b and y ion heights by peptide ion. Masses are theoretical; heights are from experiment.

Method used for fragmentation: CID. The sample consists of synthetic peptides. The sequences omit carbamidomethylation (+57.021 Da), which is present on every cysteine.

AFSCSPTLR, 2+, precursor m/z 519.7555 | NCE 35
820.3982[100] y7;
410.7027[70] y7 2+;
573.3355[42] y5;
486.3035[31] y4;
219.1128[24] b2;
733.3661[24] y6;
484.2369[14] y8 2+;
306.1448[12] b3;
864.3920[10] b8;
466.1755[10] b4;
389.2507[7] y3;
553.2075[7] b5;
175.1190[7] y1;
650.2603[6] b6;
367.1867[3] y6 2+;
288.2030[2] y2;
751.3079[1] b7;
287.1714[1] y5 2+;
967.4666[1] y8

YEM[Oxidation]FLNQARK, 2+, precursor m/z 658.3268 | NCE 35
616.3525[100] y5;
512.2739[92] y8 2+;
876.5050[59] y7;
729.4366[49] y6;
576.7952[34] y9 2+;
502.3096[29] y4;
1023.5404[28] y8;
587.2170[27] b4;
293.1132[26] b2;
374.2510[24] y3;
440.1486[22] b3;
585.2740[22] b9 2+;
1169.5408[20] b9;
700.3011[17] b5;
303.2139[12] y2;
942.4026[8] b7;
814.3440[7] b6;
438.7561[7] y7 2+;
1013.4397[5] b8;
1152.5830[3] y9;
365.2219[2] y6 2+

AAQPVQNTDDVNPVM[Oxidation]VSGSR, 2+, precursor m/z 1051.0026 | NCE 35
848.4294[100] y8;
915.9362[79] y17 2+;
962.4724[78] y9;
1253.5757[33] b12;
1139.5327[25] b11;
1506.6853[22] y14;
406.2045[20] y4;
652.3083[19] y6;
1176.5677[17] y11;
505.2729[16] y5;
1291.5947[15] y12;
1061.5408[15] y10;
1392.6423[15] y13;
1634.7439[11] y15;
1695.8007[10] b16;
1830.8651[8] y17;
588.7875[8] y11 2+;
1449.6969[8] b14;
595.3198[7] b6;
925.4374[6] b9;
1596.7323[6] b15;
810.4105[5] b8;
467.2613[5] b5;
709.3628[4] b7;
1782.8326[4] b17;
319.1725[3] y3;
751.3767[2] y7;
817.8755[2] y15 2+;
1926.8862[1] b19;
1733.8123[1] y16;
867.4098[1] y16 2+;
1015.4840[1] y19 2+;
1350.6284[1] b13;
368.1928[1] b4;
1839.8541[1] b18;
1040.4644[1] b10;
646.3010[1] y12 2+;
531.2740[1] y10 2+;
1958.9236[1] y18

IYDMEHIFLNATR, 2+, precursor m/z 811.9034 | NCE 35
721.3992[100] y6;
971.5421[65] y8;
834.4832[50] y7;
902.4077[50] b7;
789.3236[38] b6;
673.8297[36] y11 2+;
755.3614[24] y12 2+;
1100.5847[24] y9;
574.3307[23] y5;
616.3162[18] y10 2+;
1049.4761[17] b8;
461.2467[16] y4;
392.1816[14] b3;
1162.5602[12] b9;
1346.6521[12] y11;
1347.6401[9] b11;
486.2747[8] y8 2+;
1231.6252[8] y10;
652.2647[7] b5;
347.2037[4] y3;
1276.6030[4] b10;
1448.6879[2] b12;
277.1547[1] b2;
276.1666[1] y2;
523.2221[1] b4;
550.7960[1] y9 2+;
724.8476[1] b12 2+;
361.2032[1] y6 2+;
1509.7155[1] y12;
638.8052[1] b10 2+;
525.2417[1] b8 2+;
395.1654[1] b6 2+

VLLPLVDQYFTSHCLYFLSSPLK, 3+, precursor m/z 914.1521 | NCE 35
1264.6483[100] y21 2+;
1053.5037[35] y17 2+;
326.2438[12] b3;
776.8951[7] y13 2+;
850.4293[6] y14 2+;
954.5295[5] y8;
791.4662[5] y7;
931.9609[4] y15 2+;
635.4490[4] b6;
995.9902[4] y16 2+;
975.4951[3] b16 2+;
837.4214[3] b14 2+;
1188.6664[3] b10;
444.2816[3] y4;
878.5346[3] b8;
682.8552[2] y11 2+;
531.3137[2] y5;
726.3712[2] y12 2+;
536.3807[2] b5;
644.3978[2] y6;
1149.0874[2] b19 2+;
893.9634[2] b15 2+;
1321.1903[2] y22 2+;
1227.6442[2] y10;
1297.6718[1] b22 2+;
757.4061[1] b13 2+;
1041.5979[1] b9;
1289.7140[1] b11;
1241.1298[1] b21 2+;
423.2966[1] b4;
357.2496[1] y3;
534.3104[1] y9 2+;
1067.6135[1] y9;
614.3257[1] y10 2+;
1552.7828[1] y13;
1364.7031[1] y11;
1699.8512[1] y14;
1990.9731[1] y16

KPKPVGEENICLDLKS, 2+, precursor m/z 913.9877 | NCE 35
797.4189[100] b14 2+;
861.4664[88] b15 2+;
801.4138[79] y14 2+;
740.8768[51] b13 2+;
1480.7465[34] b13;
1473.7253[26] y13;
1092.6047[21] b10;
737.3663[13] y13 2+;
1593.8304[12] b14;
347.2289[12] y3;
1365.7195[12] b12;
849.9402[12] y15 2+;
735.3705[10] y6;
736.4352[9] b7;
1252.6354[8] b11;
683.3634[6] b12 2+;
865.4778[6] b8;
979.5208[5] b9;
1277.6042[5] y11;
354.2500[5] b3;
848.4546[4] y7;
962.4976[4] y8;
462.2558[4] y4;
626.8214[4] b11 2+;
1601.8203[4] y14;
1091.5402[3] y9;
550.3712[3] b5;
575.3399[3] y5;
607.3926[2] b6;
546.2737[2] y9 2+;
546.8060[2] b10 2+;
1220.5828[2] y10;
1376.6726[2] y12;
639.3057[1] y11 2+;
451.3027[1] b4;
1698.8730[1] y15;
433.2425[1] b8 2+;
490.2640[1] b9 2+

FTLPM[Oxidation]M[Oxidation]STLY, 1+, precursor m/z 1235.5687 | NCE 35
874.3685[100] y7;
1054.4948[57] b9;
987.4526[23] y8;
941.4107[9] b8;
840.3630[8] b7;
753.3310[3] b6;
606.2956[2] b5;
777.3157[1] y6;
630.2803[1] y5;
483.2449[1] y4;
1088.5002[1] y9;
459.2602[1] b4;
362.2074[1] b3